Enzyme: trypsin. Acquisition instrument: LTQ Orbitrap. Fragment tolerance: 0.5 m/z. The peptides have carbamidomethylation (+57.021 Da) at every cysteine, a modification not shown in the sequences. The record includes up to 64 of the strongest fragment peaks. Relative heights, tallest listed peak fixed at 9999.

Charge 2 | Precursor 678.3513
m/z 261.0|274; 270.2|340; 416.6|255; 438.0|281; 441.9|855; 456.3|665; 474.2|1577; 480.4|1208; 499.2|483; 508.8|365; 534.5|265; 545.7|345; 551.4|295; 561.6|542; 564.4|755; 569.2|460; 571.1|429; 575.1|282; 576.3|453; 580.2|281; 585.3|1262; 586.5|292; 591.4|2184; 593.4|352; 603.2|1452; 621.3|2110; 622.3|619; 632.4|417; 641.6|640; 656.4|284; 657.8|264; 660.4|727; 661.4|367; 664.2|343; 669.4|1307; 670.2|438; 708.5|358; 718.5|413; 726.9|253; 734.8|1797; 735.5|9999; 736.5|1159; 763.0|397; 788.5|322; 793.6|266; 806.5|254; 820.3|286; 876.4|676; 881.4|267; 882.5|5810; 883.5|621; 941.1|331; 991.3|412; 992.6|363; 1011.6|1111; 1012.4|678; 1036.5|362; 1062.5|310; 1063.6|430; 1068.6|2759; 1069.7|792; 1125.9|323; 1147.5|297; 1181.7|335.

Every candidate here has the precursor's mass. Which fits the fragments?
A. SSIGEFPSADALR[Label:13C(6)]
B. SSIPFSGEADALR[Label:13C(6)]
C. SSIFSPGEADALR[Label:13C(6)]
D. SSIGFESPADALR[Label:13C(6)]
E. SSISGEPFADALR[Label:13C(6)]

It's A: SSIGEFPSADALR[Label:13C(6)].

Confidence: 0.99
Interpreted peaks: b3-18 270.2 | y8^2 441.9 | b5-18 456.3 | b5 474.2 | y4 480.4 | y5 551.4 | y11^2 591.4 | a6 593.4 | b6-18 603.2 | b6 621.3 | b6 iso1 622.3 | parent-18^2 669.4 | y7 735.5 | y7 iso1 736.5 | b9 876.4 | y8 882.5 | y8 iso1 883.5 | y9 1011.6 | y9 iso1 1012.4 | b11 1062.5 | y10 1068.6 | y10 iso1 1069.7 | y11 1181.7